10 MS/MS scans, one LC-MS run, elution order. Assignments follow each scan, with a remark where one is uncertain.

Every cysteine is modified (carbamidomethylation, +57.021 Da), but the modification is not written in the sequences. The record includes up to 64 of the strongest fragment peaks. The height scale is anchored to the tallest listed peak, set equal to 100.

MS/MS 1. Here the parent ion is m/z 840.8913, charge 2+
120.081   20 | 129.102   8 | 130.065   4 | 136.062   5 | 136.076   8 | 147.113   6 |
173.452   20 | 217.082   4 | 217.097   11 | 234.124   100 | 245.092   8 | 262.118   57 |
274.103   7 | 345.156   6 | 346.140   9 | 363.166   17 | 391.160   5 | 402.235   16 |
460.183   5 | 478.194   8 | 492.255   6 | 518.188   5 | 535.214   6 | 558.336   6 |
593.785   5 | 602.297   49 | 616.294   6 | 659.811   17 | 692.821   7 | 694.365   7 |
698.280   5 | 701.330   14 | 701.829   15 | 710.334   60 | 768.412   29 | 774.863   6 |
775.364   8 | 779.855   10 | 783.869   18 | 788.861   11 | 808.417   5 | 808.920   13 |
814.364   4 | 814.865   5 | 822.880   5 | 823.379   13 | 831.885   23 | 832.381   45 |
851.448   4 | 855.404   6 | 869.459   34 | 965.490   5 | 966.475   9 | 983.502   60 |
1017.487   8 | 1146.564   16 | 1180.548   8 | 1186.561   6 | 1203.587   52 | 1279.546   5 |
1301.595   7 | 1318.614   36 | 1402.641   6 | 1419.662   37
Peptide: NFTDGYNTGH(+15.99)RPGTK
Estimated confidence: likely
Other candidates: none
Assignments: 120.081 [immonium F], 129.102 [y(1)-H2O], 136.076 [immonium Y], 147.113 [y(1)], 217.082 [internal TD], 234.124 [a(2)], 245.092 [b(2)-NH3], 262.118 [b(2)], 274.103 [internal TDG], 345.156 [b(3)-H2O], 346.140 [b(3)-NH3], 363.166 [b(3)], 402.235 [y(4)], 460.183 [b(4)-H2O], 478.194 [b(4)], 492.255 [y(9)²⁺], 518.188 [b(5)-NH3], 535.214 [b(5)], 558.336 [y(5)], 593.785 [y(11)-NH3²⁺], 602.297 [y(11)²⁺], 659.811 [y(12)²⁺], 694.365 [y(6)-NH3], 698.280 [b(6)], 701.330 [y(13)-H2O²⁺], 701.829 [y(13)-H2O²⁺ 13C], 710.334 [y(13)²⁺], 768.412 [y(7)], 774.863 [y(14)-H2O²⁺], 775.364 [y(14)-H2O²⁺ 13C], 783.869 [y(14)²⁺], 831.885 [p-H2O²⁺], 832.381 [p-NH3²⁺], 851.448 [y(8)-H2O], 869.459 [y(8)], 965.490 [y(9)-H2O], 966.475 [y(9)-NH3], 983.502 [y(9)], 1146.564 [y(10)], 1186.561 [y(11)-NH3], 1203.587 [y(11)], 1279.546 [b(11)], 1301.595 [y(12)-NH3], 1318.614 [y(12)], 1402.641 [y(13)-NH3], 1419.662 [y(13)]

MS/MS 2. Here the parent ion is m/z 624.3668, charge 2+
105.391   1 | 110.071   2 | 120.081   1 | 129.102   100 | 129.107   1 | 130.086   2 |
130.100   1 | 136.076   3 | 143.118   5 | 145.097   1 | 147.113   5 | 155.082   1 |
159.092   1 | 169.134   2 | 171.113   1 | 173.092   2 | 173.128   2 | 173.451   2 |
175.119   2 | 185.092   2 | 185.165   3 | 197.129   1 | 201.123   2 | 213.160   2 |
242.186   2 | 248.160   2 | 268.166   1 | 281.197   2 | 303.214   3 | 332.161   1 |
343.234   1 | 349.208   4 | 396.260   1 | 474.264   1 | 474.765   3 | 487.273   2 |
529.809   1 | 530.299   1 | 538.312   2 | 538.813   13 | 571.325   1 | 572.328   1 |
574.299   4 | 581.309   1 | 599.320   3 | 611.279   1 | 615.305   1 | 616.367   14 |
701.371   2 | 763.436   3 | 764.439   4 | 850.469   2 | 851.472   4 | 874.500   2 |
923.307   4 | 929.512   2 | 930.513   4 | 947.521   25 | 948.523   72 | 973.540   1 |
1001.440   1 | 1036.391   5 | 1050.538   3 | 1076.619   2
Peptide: GLKPSFPGITTK isolated at M+2
Estimated confidence: near certain
Other candidates: none
Order not shown by the fragments: G1-L2, P7-I9
Assignments: 120.081 [immonium F], 129.102 [y(1)-H2O], 130.086 [y(1)-NH3], 143.118 [a(2)], 147.113 [y(1)], 171.113 [b(2)], 248.160 [y(2)], 268.166 [internal PGI], 281.197 [b(3)-H2O], 332.161 [internal PSF], 349.208 [y(3)], 396.260 [b(4)], 474.264 [y(9)²⁺], 474.765 [y(9)²⁺ 13C], 538.312 [y(10)²⁺], 538.813 [y(10)²⁺ 13C], 599.320 [internal PSFPGI], 616.367 [y(6)], 763.436 [y(7)], 764.439 [y(7) 13C], 850.469 [y(8)], 851.472 [y(8) 13C], 929.512 [y(9)-H2O], 930.513 [y(9)-H2O 13C], 947.521 [y(9)], 948.523 [y(9) 13C]

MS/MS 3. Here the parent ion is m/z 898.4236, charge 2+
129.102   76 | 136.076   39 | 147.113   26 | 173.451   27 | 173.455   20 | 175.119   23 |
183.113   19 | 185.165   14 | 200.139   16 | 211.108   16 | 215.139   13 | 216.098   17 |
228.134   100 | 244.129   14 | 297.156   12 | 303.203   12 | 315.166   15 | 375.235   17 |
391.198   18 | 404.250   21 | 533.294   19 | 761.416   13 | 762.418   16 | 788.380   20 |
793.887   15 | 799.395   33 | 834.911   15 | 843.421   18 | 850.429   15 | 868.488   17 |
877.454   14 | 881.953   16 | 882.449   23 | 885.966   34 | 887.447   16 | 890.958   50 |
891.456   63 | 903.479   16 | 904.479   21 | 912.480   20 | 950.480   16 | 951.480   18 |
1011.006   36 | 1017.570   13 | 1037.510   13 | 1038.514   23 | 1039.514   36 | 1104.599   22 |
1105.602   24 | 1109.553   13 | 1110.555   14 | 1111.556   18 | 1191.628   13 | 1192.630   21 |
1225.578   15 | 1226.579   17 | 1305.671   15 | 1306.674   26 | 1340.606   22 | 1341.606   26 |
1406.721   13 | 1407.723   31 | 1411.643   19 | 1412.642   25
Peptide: INSAADDASGMSIADSLR isolated at M+2
Estimated confidence: toss-up
Other candidates: none
Assignments: 175.119 [y(1)], 200.139 [a(2)], 211.108 [b(2)-NH3], 228.134 [b(2)], 297.156 [b(3)-H2O], 315.166 [b(3)], 375.235 [y(3)], 761.416 [y(7)], 762.418 [y(7) 13C]

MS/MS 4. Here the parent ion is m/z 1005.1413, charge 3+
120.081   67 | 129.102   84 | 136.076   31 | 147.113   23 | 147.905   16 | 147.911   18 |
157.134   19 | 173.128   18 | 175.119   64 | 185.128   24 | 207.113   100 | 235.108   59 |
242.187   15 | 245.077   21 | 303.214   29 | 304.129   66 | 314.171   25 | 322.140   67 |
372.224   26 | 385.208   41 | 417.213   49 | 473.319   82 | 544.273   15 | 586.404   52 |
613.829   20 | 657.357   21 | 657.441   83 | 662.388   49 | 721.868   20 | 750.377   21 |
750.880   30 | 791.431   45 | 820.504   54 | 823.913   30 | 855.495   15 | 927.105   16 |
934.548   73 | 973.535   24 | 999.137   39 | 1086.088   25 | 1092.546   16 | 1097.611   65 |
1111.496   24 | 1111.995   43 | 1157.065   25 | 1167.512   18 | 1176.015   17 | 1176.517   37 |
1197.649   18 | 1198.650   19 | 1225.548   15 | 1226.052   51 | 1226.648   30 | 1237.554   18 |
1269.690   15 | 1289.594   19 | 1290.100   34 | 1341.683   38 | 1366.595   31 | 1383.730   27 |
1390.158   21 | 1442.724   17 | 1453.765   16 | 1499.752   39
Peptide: SFSIKVEGNCDEFGTDEYNYALGLKR isolated at M+1
Estimated confidence: near certain
Other candidates: none
Order not shown by the fragments: S1-F2, G8-D11, G23-L24
Assignments: 120.081 [immonium F], 136.076 [immonium Y], 157.134 [internal AL-CO], 175.119 [y(1)], 185.128 [internal AL], 207.113 [a(2)], 235.108 [b(2)], 242.187 [internal IK], 245.077 [internal DE], 303.214 [y(2)], 304.129 [b(3)-H2O], 322.140 [b(3)], 417.213 [b(4)-H2O], 473.319 [y(4)], 586.404 [y(5)], 613.829 [y(10)²⁺], 657.441 [y(6)], 662.388 [b(6)], 721.868 [y(12)²⁺], 750.377 [y(13)²⁺], 750.880 [y(13)²⁺ 13C], 791.431 [b(7)], 820.504 [y(7)], 823.913 [y(14)²⁺], 934.548 [y(8)], 999.137 [p-NH3³⁺], 1097.611 [y(9)], 1111.496 [y(19)²⁺], 1111.995 [y(19)²⁺ 13C], 1167.512 [y(20)-NH3²⁺], 1176.015 [y(20)²⁺], 1176.517 [y(20)²⁺ 13C], 1225.548 [y(21)²⁺], 1226.052 [y(21)²⁺ 13C], 1226.648 [y(10)], 1237.554 [b(11)], 1289.594 [y(22)²⁺], 1290.100 [y(22)²⁺ 13C], 1341.683 [y(11)], 1366.595 [b(12)], 1442.724 [y(12)], 1499.752 [y(13)]

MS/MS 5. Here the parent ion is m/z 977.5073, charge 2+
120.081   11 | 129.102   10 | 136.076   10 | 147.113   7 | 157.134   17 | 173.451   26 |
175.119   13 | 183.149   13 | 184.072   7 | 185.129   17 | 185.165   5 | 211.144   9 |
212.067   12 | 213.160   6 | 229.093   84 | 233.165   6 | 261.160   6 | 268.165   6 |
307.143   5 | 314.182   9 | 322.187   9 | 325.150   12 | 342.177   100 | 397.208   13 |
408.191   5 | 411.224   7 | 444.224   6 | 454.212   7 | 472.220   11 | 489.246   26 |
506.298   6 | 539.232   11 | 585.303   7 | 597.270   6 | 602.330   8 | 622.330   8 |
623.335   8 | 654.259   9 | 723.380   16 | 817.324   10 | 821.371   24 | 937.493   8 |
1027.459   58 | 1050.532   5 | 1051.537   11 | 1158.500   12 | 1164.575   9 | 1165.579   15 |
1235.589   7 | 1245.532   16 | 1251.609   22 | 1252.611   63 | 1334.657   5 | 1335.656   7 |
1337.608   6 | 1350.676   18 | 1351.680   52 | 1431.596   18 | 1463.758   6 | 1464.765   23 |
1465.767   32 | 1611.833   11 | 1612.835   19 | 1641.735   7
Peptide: NNLFIVSNNNVTSNVFR isolated at M+2
Estimated confidence: near certain
Other candidates: none
Order not shown by the fragments: N9-V11, S13-V15
Assignments: 120.081 [immonium F], 175.119 [y(1)], 212.067 [b(2)-NH3], 229.093 [b(2)], 314.182 [a(3)], 322.187 [y(2)], 325.150 [b(3)-NH3], 342.177 [b(3)], 472.220 [b(4)-NH3], 489.246 [b(4)], 585.303 [b(5)-NH3], 602.330 [b(5)], 622.330 [y(5)], 623.335 [y(5) 13C], 723.380 [y(6)], 1050.532 [y(9)], 1051.537 [y(9) 13C], 1164.575 [y(10)], 1165.579 [y(10) 13C], 1251.609 [y(11)], 1252.611 [y(11) 13C], 1350.676 [y(12)], 1351.680 [y(12) 13C], 1463.758 [y(13)], 1464.765 [y(13) 13C], 1465.767 [y(13) 13C2]

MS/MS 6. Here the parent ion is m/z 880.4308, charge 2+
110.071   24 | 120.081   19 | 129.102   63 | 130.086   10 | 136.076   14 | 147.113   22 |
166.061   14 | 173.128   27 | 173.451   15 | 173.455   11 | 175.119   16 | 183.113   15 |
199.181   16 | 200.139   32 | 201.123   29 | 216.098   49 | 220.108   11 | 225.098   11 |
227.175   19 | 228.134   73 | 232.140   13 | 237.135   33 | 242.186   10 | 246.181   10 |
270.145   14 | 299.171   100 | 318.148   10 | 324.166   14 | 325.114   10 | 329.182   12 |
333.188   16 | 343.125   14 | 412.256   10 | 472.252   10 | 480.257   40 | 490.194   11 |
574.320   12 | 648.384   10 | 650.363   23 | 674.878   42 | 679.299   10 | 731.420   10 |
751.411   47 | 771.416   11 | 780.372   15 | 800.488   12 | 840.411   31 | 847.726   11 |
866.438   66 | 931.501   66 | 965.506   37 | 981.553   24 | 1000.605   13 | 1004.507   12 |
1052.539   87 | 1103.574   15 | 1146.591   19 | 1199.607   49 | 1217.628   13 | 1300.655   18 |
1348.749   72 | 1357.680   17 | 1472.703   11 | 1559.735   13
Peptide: VTSN(+0.98)GTFSVDTGIFTGR
Estimated confidence: very likely
Other candidates: none
Mass error: +2.6 ppm
Order not shown by the fragments: V1-T2, G12-I13
Assignments: 120.081 [immonium F], 173.128 [a(2)], 175.119 [y(1)], 183.113 [b(2)-H2O], 201.123 [b(2)], 232.140 [y(2)], 270.145 [b(3)-H2O], 333.188 [y(3)], 480.257 [y(4)], 650.363 [y(6)], 751.411 [y(7)], 780.372 [y(15)²⁺], 866.438 [y(8)], 965.506 [y(9)], 1052.539 [y(10)], 1199.607 [y(11)], 1300.655 [y(12)], 1357.680 [y(13)], 1472.703 [y(14)], 1559.735 [y(15)]

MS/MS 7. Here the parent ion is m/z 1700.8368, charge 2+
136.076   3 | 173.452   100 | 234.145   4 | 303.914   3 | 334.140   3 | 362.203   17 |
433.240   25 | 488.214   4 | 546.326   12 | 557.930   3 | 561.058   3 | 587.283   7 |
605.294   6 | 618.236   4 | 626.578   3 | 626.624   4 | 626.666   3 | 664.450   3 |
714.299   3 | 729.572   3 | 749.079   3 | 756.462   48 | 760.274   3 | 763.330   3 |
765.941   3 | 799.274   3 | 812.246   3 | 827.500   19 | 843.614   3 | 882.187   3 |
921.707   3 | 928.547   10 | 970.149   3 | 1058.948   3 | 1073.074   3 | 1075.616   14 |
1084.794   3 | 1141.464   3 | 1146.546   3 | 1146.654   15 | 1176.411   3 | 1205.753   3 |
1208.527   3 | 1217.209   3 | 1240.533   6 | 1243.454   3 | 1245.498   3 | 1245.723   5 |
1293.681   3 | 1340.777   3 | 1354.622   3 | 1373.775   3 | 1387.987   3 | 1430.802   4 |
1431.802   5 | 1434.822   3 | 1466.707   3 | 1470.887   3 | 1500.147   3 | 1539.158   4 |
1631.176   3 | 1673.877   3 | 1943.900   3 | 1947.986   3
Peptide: TAYTSVSSDDNVILGM(+15.99)GN(+0.98)GAGGAVAFTAPLIAGASK
Estimated confidence: very likely
Other candidates: none
Mass error: +2.5 ppm
Order not shown by the fragments: T1-N11, G15-G17, N18-A20, G22-A23, P29-L30, G33-A34, S35-K36
Assignments: 136.076 [immonium Y], 234.145 [y(2)], 362.203 [y(4)], 433.240 [y(5)], 546.326 [y(6)], 605.294 [b(6)-H2O], 756.462 [y(8)], 827.500 [y(9)], 928.547 [y(10)], 1075.616 [y(11)], 1141.464 [b(11)], 1146.654 [y(12)], 1240.533 [b(12)], 1245.723 [y(13)], 1373.775 [y(15)], 1430.802 [y(16)], 1431.802 [y(16) 13C], 1466.707 [b(14)], 1673.877 [y(19)]

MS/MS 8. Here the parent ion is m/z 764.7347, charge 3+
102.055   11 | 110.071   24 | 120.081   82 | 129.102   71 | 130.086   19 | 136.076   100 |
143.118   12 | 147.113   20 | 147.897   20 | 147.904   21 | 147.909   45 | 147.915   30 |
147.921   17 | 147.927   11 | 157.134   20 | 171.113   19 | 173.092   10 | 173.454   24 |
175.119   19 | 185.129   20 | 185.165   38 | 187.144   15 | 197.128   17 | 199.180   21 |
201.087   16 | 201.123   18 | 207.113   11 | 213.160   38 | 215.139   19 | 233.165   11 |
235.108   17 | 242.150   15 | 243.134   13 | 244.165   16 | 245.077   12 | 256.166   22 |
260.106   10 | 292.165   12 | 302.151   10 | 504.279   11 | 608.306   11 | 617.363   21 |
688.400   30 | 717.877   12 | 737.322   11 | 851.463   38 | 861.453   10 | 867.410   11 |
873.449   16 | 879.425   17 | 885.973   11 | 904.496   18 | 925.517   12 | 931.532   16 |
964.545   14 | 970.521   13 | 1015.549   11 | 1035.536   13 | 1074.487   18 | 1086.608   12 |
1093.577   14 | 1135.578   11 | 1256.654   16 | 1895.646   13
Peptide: VLMAGITFAMYEIYALQTGAK isolated at M+1
Estimated confidence: near certain
Other candidates: none
Order not shown by the fragments: V1-L2, M3-A9, Y11-E12, Q17-A20
Assignments: 102.055 [immonium E], 120.081 [immonium F], 129.102 [y(1)-H2O], 130.086 [y(1)-NH3], 136.076 [immonium Y], 147.113 [y(1)], 185.165 [a(2)], 201.123 [y(2)-NH3], 213.160 [b(2)], 242.150 [internal AGI], 260.106 [internal MAG], 504.279 [y(5)], 617.363 [y(6)], 688.400 [y(7)], 851.463 [y(8)], 904.496 [b(9)], 964.545 [y(9)], 1035.536 [b(10)], 1256.654 [y(11)]

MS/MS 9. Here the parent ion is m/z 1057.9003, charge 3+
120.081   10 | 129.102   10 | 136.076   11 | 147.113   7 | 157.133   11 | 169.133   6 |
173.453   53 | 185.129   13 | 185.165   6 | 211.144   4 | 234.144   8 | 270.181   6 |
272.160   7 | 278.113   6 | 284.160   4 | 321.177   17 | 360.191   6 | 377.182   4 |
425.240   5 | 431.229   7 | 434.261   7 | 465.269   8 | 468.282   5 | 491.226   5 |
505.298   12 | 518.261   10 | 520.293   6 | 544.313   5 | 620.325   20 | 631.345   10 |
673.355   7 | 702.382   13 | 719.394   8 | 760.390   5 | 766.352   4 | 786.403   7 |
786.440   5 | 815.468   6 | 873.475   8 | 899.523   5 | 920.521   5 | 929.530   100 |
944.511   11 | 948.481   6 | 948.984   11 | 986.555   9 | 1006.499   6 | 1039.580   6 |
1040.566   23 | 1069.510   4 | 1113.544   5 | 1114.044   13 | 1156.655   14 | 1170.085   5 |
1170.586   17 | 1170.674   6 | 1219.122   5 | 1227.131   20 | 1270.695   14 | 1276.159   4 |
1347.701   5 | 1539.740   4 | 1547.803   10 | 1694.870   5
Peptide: AISPVYAIELLGTM(+15.99)FGGYNVQPLVDALSSK isolated at M+2
Estimated confidence: very likely
Other candidates: none
Order not shown by the fragments: A1-I2, P4-V5, G12-M14, G16-Y18, V20-Q21, P22-L23
Assignments: 120.081 [immonium F], 129.102 [y(1)-H2O], 136.076 [immonium Y], 147.113 [y(1)], 157.133 [a(2)], 185.129 [b(2)], 211.144 [internal PL], 234.144 [y(2)], 272.160 [b(3)], 278.113 [internal YN], 284.160 [internal SPV], 321.177 [y(3)], 360.191 [internal PVY], 377.182 [internal YNV], 425.240 [internal PLVD], 431.229 [internal PVYA], 434.261 [y(4)], 465.269 [y(9)²⁺], 468.282 [b(5)], 505.298 [y(5)], 520.293 [y(10)-H2O²⁺], 544.313 [internal PVYAI], 620.325 [y(6)], 631.345 [b(6)], 673.355 [internal PVYAIE], 702.382 [b(7)], 719.394 [y(7)], 815.468 [b(8)], 929.530 [y(9)], 944.511 [b(9)], 1039.580 [b(10)-H2O], 1040.566 [y(10)-NH3], 1156.655 [y(11)], 1170.674 [b(11)], 1270.695 [y(12)], 1547.803 [y(15)], 1694.870 [y(16)]

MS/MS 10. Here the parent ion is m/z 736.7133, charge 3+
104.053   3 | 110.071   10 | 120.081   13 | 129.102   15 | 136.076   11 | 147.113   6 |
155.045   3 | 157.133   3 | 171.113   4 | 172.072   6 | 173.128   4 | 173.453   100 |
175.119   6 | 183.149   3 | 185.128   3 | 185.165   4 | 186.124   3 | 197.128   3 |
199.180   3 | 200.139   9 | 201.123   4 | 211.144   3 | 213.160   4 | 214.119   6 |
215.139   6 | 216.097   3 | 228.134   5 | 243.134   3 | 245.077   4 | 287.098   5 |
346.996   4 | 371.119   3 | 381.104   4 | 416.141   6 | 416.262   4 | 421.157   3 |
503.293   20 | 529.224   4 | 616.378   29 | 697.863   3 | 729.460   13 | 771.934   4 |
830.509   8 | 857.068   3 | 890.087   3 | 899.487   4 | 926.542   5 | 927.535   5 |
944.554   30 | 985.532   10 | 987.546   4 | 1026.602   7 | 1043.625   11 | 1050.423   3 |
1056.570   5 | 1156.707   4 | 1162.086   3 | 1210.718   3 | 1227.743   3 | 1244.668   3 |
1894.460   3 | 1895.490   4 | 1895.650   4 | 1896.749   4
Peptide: GNDEITSMMAIVNTLLSQLR isolated at M+2
Estimated confidence: near certain
Other candidates: none
Order not shown by the fragments: G1-N2, T6-M9, Q18-L19
Assignments: 104.053 [immonium M], 155.045 [b(2)-NH3], 172.072 [b(2)], 175.119 [y(1)], 287.098 [b(3)], 416.141 [b(4)], 416.262 [y(3)], 421.157 [internal SMMA], 503.293 [y(4)], 529.224 [b(5)], 616.378 [y(5)], 729.460 [y(6)], 830.509 [y(7)], 926.542 [y(8)-H2O], 944.554 [y(8)], 1026.602 [y(9)-NH3], 1043.625 [y(9)], 1050.423 [b(10)], 1156.707 [y(10)], 1210.718 [y(11)-NH3], 1227.743 [y(11)]

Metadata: The study covers Sulfurospirillum multivorans and Sulfurospirillum cavolei NBRC 109482. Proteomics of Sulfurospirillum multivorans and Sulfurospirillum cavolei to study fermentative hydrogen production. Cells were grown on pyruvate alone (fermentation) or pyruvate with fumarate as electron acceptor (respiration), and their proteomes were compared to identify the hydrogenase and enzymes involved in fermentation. Recorded for this sample: material: cells; extract: crude extract, short SDS gel cleanup. Cleaved with trypsin. These are HCD spectra acquired on Orbitrap Fusion.